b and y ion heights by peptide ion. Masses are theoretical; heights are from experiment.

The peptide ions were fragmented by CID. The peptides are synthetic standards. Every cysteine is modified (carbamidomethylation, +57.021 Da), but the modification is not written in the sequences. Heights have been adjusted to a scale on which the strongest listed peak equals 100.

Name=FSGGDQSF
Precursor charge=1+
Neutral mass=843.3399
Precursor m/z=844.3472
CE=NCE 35
peak_mz	Intensity	Annotation
349.151	2	b4
381.177	14	y3
464.178	25	b5
496.204	10	y4
553.225	3	y5
592.236	82	b6
610.247	55	y6
679.268	100	b7
697.279	19	y7
$$$$

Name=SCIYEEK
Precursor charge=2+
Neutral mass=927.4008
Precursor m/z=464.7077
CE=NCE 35
peak_mz	Intensity	Annotation
248.070	39	b2
276.155	9	y2
361.154	13	b3
405.198	6	y3
421.192	10	y6++
524.217	3	b4
568.261	49	y4
653.260	7	b5
681.345	100	y5
782.303	3	b6
841.376	1	y6
$$$$

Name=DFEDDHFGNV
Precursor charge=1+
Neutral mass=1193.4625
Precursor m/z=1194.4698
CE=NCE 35
peak_mz	Intensity	Annotation
436.219	1	y4
507.172	1	b4
573.278	18	y5
622.199	2	b5
688.305	13	y6
759.258	60	b6
803.332	12	y7
906.326	100	b7
932.374	7	y8
963.348	35	b8
1077.391	74	b9
1079.443	47	y9
$$$$

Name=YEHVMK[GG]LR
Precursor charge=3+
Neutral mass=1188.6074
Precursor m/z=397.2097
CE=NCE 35
peak_mz	Intensity	Annotation
175.119	13	y1
215.590	4	b3++
265.124	24	b4++
265.674	14	y3++
288.203	39	y2
293.113	100	b2
330.644	4	b5++
331.194	31	y4++
380.729	26	y5++
430.172	22	b3
449.258	83	y6++
451.713	11	b6++
508.255	11	b7++
513.779	40	y7++
529.241	18	b4
530.341	54	y3
660.281	7	b5
661.381	15	y4
760.450	4	y5
$$$$

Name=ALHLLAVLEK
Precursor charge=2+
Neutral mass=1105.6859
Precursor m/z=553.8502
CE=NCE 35
peak_mz	Intensity	Annotation
185.128	1	b2
276.155	4	y2
322.187	17	b3
389.239	7	y3
435.271	12	b4
461.790	100	y8++
488.308	5	y4
518.332	5	y9++
548.355	3	b5
559.345	5	y5
619.393	6	b6
672.429	27	y6
718.461	8	b7
785.513	28	y7
831.545	7	b8
922.572	6	y8
960.588	5	b9
$$$$

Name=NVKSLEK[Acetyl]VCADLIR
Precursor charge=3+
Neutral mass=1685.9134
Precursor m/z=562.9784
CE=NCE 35
peak_mz	Intensity	Annotation
175.119	4	y1
214.119	5	b2
288.203	9	y2
336.190	1	b6++
342.214	2	b3
374.195	34	y6++
401.287	7	y3
421.243	56	b7++
423.729	13	y7++
470.777	55	b8++
508.781	9	y8++
516.314	24	y4
542.330	9	b5
550.792	39	b9++
573.303	5	y9++
586.311	13	b10++
587.351	39	y5
629.845	1	y10++
643.824	10	b11++
671.372	7	b6
673.361	4	y11++
700.366	17	b12++
737.408	33	y12++
747.382	100	y6
756.908	21	b13++
841.478	30	b7
846.450	18	y7
940.546	20	b8
$$$$

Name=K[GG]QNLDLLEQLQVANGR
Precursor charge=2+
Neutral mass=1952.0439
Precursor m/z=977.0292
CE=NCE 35
peak_mz	Intensity	Annotation
346.183	17	y3
371.204	9	b2
417.220	60	y4
443.249	2	y8++
485.247	10	b3
516.289	46	y5
564.312	4	y10++
598.331	21	b4
598.817	9	b9++
620.854	2	y11++
644.347	65	y6
655.359	2	b10++
678.367	7	y12++
713.358	33	b5
734.910	2	y13++
757.432	54	y7
791.931	5	y14++
804.441	3	b13++
826.442	31	b6
855.960	6	y15++
861.463	6	b14++
885.490	69	y8
939.526	54	b7
1014.533	100	y9
1068.568	37	b8
1127.617	61	y10
1196.627	28	b9
1240.701	66	y11
1309.711	45	b10
1355.728	68	y12
1437.770	30	b11
1468.812	18	y13
1536.838	55	b12
1582.855	41	y14
1607.875	24	b13
1710.913	2	y15
1721.918	12	b14
1778.940	7	b15
$$$$

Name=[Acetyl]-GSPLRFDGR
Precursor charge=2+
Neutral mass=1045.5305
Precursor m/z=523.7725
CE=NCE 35
peak_mz	Intensity	Annotation
175.119	4	y1
232.140	67	y2
284.124	1	b3
325.672	1	y5++
347.167	8	y3
350.692	3	b6++
430.741	4	y7++
474.257	1	y8++
494.236	10	y4
553.309	7	b5
650.337	2	y5
700.378	8	b6
815.405	100	b7
872.426	6	b8
$$$$